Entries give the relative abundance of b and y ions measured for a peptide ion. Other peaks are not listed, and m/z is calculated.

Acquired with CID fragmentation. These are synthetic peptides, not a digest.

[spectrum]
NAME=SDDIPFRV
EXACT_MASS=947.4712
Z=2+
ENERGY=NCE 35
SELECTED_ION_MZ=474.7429
# peak_mz;rel_int;label
861.446;0.1;y7
831.400;1.3;b7
746.420;8.0;y6
675.298;0.8;b6
631.393;3.3;y5
528.230;0.9;b5
518.309;100.0;y4
431.227;51.4;y7++
431.177;51.4;b4
421.256;1.3;y3
416.203;5.3;b7++
373.713;0.3;y6++
318.093;14.1;b3
316.200;0.2;y5++
274.187;1.2;y2
259.658;0.3;y4++
203.066;3.6;b2

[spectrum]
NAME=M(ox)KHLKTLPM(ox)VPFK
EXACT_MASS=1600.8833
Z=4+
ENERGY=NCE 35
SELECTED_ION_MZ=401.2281
# peak_mz;rel_int;label
868.507;0.2;b7
755.423;0.1;b6
734.391;0.5;y6
728.396;0.1;b12++
654.862;0.7;b11++
654.376;0.7;b5
637.338;2.3;y5
606.336;18.6;b10++
595.354;0.4;y10++
556.801;97.1;b9++
538.812;0.8;y9++
526.281;2.4;b4
490.302;21.1;y4
485.933;1.5;b12+++
483.284;2.2;b8++
442.925;0.8;y11+++
436.910;2.5;b11+++
434.757;5.5;b7++
424.241;0.3;y7++
413.197;1.0;b3
404.559;0.1;b10+++
391.234;94.3;y3
378.215;1.0;b6++
371.537;100.0;b9+++
367.699;7.0;y6++
359.544;1.5;y9+++
327.691;0.4;b5++
322.525;9.4;b8+++
294.181;2.4;y2
290.174;0.1;b7+++
276.138;1.0;b2
252.479;0.1;b6+++
207.102;0.4;b3++
196.121;10.0;y3++
176.098;0.1;b4+++
147.113;2.0;y1

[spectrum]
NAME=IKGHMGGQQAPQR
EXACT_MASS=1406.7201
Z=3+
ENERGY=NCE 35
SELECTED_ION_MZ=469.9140
# peak_mz;rel_int;label
1166.548;0.2;y11
1008.504;2.8;b10
972.468;2.6;y9
937.467;1.9;b9
841.427;10.7;y8
809.409;8.7;b8
784.406;2.6;y7
727.385;2.3;y6
681.350;4.7;b7
647.825;43.7;y12++
624.329;2.8;b6
617.311;6.8;b12++
599.326;39.8;y5
583.778;73.0;y11++
567.307;11.4;b5
555.267;6.5;y10++
553.282;0.6;b11++
504.756;68.6;b10++
486.738;19.3;y9++
471.267;0.3;y4
469.237;0.1;b9++
436.267;16.7;b4
421.217;4.9;y8++
405.208;25.1;b8++
400.230;100.0;y3
364.196;2.5;y6++
341.179;27.9;b7++
312.668;1.3;b6++
303.178;4.2;y2
300.167;2.8;y5++
299.208;0.3;b3
284.157;3.7;b5++
242.186;5.2;b2
236.137;1.9;y4++
218.637;0.6;b4++
200.619;8.7;y3++
175.119;8.3;y1
152.092;0.1;y2++

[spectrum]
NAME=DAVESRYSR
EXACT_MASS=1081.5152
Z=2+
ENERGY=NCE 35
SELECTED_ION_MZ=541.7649
# peak_mz;rel_int;label
967.496;0.2;y8
908.411;7.7;b8
896.458;0.5;y7
821.379;6.1;b7
797.390;2.6;y6
668.347;5.5;y5
658.315;3.9;b6
581.315;2.2;y4
502.214;10.5;b5
484.251;100.0;y8++
448.733;9.2;y7++
425.214;5.7;y3
415.182;3.3;b4
411.193;1.5;b7++
399.199;3.4;y6++
334.677;25.6;y5++
291.161;0.8;y4++
286.140;2.0;b3
262.151;3.7;y2
187.071;1.7;b2
175.119;4.5;y1

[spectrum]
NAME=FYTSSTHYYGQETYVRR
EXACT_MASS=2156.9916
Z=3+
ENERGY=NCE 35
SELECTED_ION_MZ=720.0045
# peak_mz;rel_int;label
1572.755;0.2;y12
1565.654;0.1;b13
1464.607;0.2;b12
1207.505;0.2;b10
1171.585;0.1;y9
1150.484;0.3;b9
1008.522;0.5;y8
1005.969;8.9;y16++
992.447;2.0;b16++
987.421;1.2;b8
951.501;0.4;y7
924.437;100.0;y15++
914.397;0.4;b15++
873.913;31.2;y14++
864.862;1.7;b14++
830.397;13.6;y13++
824.357;1.2;b7
823.442;0.8;y6
786.881;9.3;y12++
783.331;0.4;b13++
736.357;9.6;y11++
732.807;0.3;b12++
694.399;2.0;y5
687.298;12.2;b6
668.286;3.4;b11++
667.828;5.9;y10++
604.256;0.6;b10++
593.352;1.4;y4
586.296;3.0;y9++
586.251;3.0;b5
504.765;1.3;y8++
499.219;0.5;b4
494.214;0.5;b8++
476.254;0.7;y7++
430.288;0.7;y3
412.225;1.8;y6++
412.187;1.8;b3
347.703;1.3;y5++
331.220;0.6;y2
311.139;3.6;b2
297.180;0.4;y4++

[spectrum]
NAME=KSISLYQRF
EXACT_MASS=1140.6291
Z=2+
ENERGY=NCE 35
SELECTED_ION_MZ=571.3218
# peak_mz;rel_int;label
1013.541;100.0;y8
976.557;1.7;b8
926.509;51.3;y7
820.456;1.4;b7
813.425;16.4;y6
726.393;46.1;y5
692.398;7.1;b6
613.309;57.8;y4
529.334;11.9;b5
507.274;2.3;y8++
488.782;16.7;b8++
463.758;1.1;y7++
450.246;15.6;y3
416.250;6.7;b4
410.732;0.9;b7++
407.216;0.8;y6++
363.700;1.0;y5++
346.703;0.5;b6++
329.218;1.7;b3
322.187;1.1;y2
307.158;0.1;y4++
265.171;0.6;b5++
216.134;5.1;b2
166.086;1.8;y1

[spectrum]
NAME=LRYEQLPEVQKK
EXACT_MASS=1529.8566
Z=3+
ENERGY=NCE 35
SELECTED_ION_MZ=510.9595
# peak_mz;rel_int;label
1256.663;0.5;b10
1128.605;0.4;b9
1029.536;1.1;b8
969.573;0.1;y8
900.494;0.1;b7
841.514;2.6;y7
803.441;40.8;b6
728.430;100.0;y6
709.394;0.5;y11++
690.357;51.5;b5
631.377;11.1;y5
631.343;11.1;y10++
628.835;0.3;b10++
564.806;1.3;b9++
562.298;7.7;b4
549.811;0.2;y9++
515.272;0.3;b8++
502.335;11.3;y4
485.290;3.0;y8++
450.751;1.4;b7++
433.256;0.5;b3
421.261;6.0;y7++
403.266;2.9;y3
402.224;13.0;b6++
364.719;72.9;y6++
345.682;19.8;b5++
316.192;0.6;y5++
281.653;1.9;b4++
275.208;1.3;y2
270.192;1.8;b2
251.671;0.7;y4++
217.132;0.1;b3++
202.137;0.3;y3++
147.113;0.5;y1

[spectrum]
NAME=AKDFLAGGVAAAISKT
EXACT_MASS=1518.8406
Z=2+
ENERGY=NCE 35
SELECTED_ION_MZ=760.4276
# peak_mz;rel_int;label
1400.790;0.3;b15
1320.716;33.3;y14
1272.695;42.3;b14
1205.689;23.0;y13
1185.663;97.6;b13
1072.579;37.9;b12
1058.620;34.4;y12
1001.541;27.9;b11
945.536;97.9;y11
930.504;22.3;b10
874.499;100.0;y10
859.467;34.3;b9
817.478;20.9;y9
760.456;0.1;y8
760.399;0.1;b8
724.909;9.4;y15++
703.377;15.8;b7
700.898;47.7;b15++
661.388;28.1;y7
646.356;48.6;b6
636.851;4.9;b14++
603.348;5.6;y13++
593.335;3.1;b13++
590.351;17.5;y6
575.319;32.4;b5
536.793;1.2;b12++
519.314;16.4;y5
501.274;4.1;b11++
473.272;0.6;y11++
465.756;0.6;b10++
462.235;8.2;b4
448.277;13.4;y4
430.237;3.2;b9++
409.243;0.4;y9++
335.193;19.4;y3
315.166;9.6;b3
248.160;3.7;y2

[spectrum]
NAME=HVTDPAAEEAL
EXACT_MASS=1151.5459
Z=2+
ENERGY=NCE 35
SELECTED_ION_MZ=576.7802
# peak_mz;rel_int;label
1021.458;3.2;b10
950.421;7.5;b9
916.426;0.1;y9
821.379;7.0;b8
815.378;0.5;y8
700.351;1.5;y7
692.336;7.2;b7
621.299;2.8;b6
603.298;0.1;y6
550.262;0.5;b5
532.261;1.8;y5
511.233;100.0;b10++
475.714;28.7;b9++
461.224;3.9;y4
453.209;2.0;b4
411.193;4.2;b8++
346.672;0.6;b7++
338.182;0.3;b3
332.182;2.4;y3
311.153;0.1;b6++
237.135;0.2;b2
203.139;2.0;y2

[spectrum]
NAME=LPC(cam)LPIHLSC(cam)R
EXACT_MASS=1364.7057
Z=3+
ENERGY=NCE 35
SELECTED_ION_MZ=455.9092
# peak_mz;rel_int;label
995.545;0.4;y8
944.539;0.1;b8
882.461;6.1;y7
831.455;1.1;b7
785.409;0.3;y6
694.396;10.3;b6
672.325;3.0;y5
626.818;100.0;y10++
596.304;0.3;b10++
581.312;3.5;b5
578.292;96.9;y9++
535.266;21.1;y4
516.289;0.3;b9++
498.276;11.8;y8++
484.259;3.7;b4
472.773;2.6;b8++
441.734;23.0;y7++
422.182;12.6;y3
416.231;29.1;b7++
393.208;1.2;y6++
371.175;4.5;b3
336.666;15.3;y5++
335.150;0.5;y2
268.136;0.3;y4++
211.144;6.2;b2
175.119;0.4;y1

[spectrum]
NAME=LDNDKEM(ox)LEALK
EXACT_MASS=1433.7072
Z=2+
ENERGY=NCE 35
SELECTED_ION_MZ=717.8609
# peak_mz;rel_int;label
1321.630;0.5;y11
1288.609;14.6;b11
1206.604;3.8;y10
1175.525;12.3;b10
1104.488;11.3;b9
1092.561;5.4;y9
977.534;20.7;y8
975.445;5.5;b8
862.361;5.1;b7
849.439;29.7;y7
720.396;2.0;y6
661.319;13.6;y11++
644.808;2.7;b11++
603.805;100.0;y10++
588.266;9.5;b10++
586.283;7.4;b5
573.361;9.9;y5
552.747;2.4;b9++
546.784;3.3;y9++
489.270;9.8;y8++
488.226;1.0;b8++
460.277;9.2;y4
458.188;16.5;b4
431.684;0.5;b7++
425.223;0.6;y7++
358.167;1.5;b6++
343.161;2.2;b3
331.234;16.0;y3
260.197;5.7;y2
229.118;2.3;b2

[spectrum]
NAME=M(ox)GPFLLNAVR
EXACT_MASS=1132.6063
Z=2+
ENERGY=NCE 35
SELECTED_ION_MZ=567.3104
# peak_mz;rel_int;label
986.578;6.9;y9
959.502;13.2;b9
929.557;37.5;y8
860.433;4.4;b8
832.504;8.7;y7
789.396;5.2;b7
685.436;38.6;y6
675.353;26.4;b6
572.352;54.6;y5
562.269;1.5;b5
493.793;6.4;y9++
465.282;100.0;y8++
459.267;48.9;y4
449.185;13.0;b4
345.224;15.1;y3
302.117;3.5;b3
274.187;12.8;y2
205.064;5.9;b2
175.119;10.0;y1

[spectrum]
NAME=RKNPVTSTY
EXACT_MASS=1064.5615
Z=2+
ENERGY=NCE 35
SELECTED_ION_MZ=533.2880
# peak_mz;rel_int;label
909.468;0.7;y8
884.495;7.6;b8
783.447;24.1;b7
781.373;2.2;y7
696.415;41.7;b6
667.330;19.1;y6
595.367;66.2;b5
570.277;1.2;y5
496.299;2.5;b4
471.209;9.5;y4
455.237;0.3;y8++
442.751;100.0;b8++
399.246;29.5;b3
392.227;7.2;b7++
370.161;8.3;y3
348.711;7.8;b6++
298.187;5.7;b5++
285.203;5.2;b2
283.129;31.4;y2
182.081;13.0;y1